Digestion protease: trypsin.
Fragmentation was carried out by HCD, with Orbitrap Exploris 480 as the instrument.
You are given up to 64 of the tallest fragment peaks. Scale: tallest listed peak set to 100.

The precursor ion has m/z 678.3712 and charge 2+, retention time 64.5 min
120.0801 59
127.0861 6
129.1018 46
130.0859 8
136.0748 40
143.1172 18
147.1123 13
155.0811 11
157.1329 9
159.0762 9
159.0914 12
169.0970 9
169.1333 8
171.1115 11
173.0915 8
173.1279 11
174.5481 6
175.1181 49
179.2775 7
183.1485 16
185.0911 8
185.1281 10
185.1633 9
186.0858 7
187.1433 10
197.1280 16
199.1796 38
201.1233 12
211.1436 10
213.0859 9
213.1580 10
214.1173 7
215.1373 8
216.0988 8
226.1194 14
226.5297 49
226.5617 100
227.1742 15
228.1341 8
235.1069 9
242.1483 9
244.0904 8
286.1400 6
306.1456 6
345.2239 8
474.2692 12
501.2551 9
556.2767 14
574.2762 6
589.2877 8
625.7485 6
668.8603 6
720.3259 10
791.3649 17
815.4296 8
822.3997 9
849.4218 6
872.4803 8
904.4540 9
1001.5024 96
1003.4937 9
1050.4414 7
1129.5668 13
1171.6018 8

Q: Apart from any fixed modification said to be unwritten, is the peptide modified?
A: No reportable modification.

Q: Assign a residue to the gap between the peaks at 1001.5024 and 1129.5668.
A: The spacing comes out at 128.0644. That corresponds to glutamine (Q), residue mass 128.0586.

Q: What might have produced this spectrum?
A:
#1 LIQPIAMDEGLR (prob. 99%)

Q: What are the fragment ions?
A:
175.1181  y1
345.2239  y3
474.2692  y4
589.2877  y5
720.3259  y6
791.3649  y7
904.4540  y8
1001.5024  y9
501.2551  y9 2+
1129.5668  y10
227.1742  b2
556.2767  y10-H2O 2+
199.1796  a2